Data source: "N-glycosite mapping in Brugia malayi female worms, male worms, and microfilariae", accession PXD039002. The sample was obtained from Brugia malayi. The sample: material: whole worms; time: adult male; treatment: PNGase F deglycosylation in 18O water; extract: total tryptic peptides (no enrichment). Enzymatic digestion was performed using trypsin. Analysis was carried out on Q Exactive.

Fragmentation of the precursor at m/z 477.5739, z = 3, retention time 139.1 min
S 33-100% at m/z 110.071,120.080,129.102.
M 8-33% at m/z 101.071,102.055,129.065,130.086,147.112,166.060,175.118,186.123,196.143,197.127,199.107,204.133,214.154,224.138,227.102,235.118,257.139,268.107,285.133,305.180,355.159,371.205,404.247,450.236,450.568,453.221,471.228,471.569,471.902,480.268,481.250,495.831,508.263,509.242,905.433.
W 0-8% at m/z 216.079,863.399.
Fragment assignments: 147.112 [y1 +K], 204.133 [y2 +G], 305.180 [y3 +T], 404.247 [y4 +V], 905.433 [y8], 453.221 [y8++], 129.102 [y1-H2O], 130.086 [y1-NH3], 186.123 [y2-H2O], 224.138 [b2-H2O], 371.205 [b3-H2O], 508.263 [b4-H2O], 863.399 [b7-NH3], 101.071 [a1], 214.154 [a2], 471.569 [precursor-H2O+++], 199.107 [internal PE-CO], 227.102 [internal PE], 235.118 [internal HP], 257.139 [internal FH-CO], 285.133 [internal FH], 355.159 [internal PEQ], 102.055 [Imm-E], 110.071 [Imm-H], 120.080 [Imm-F], 471.902 [precursor-H2O+++ isotope]
Top candidate: QLFHPEQM(+15.99)VTGK
P(correct): 0.90
Mods: oxidation on M8
Matched intensity: 77%
Bonds covered: 5 of 11
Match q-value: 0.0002
From protein: Tubulin alpha chain (Bm2748, A0A4E9EU60)
Residues: 84-95
Species: Brugia malayi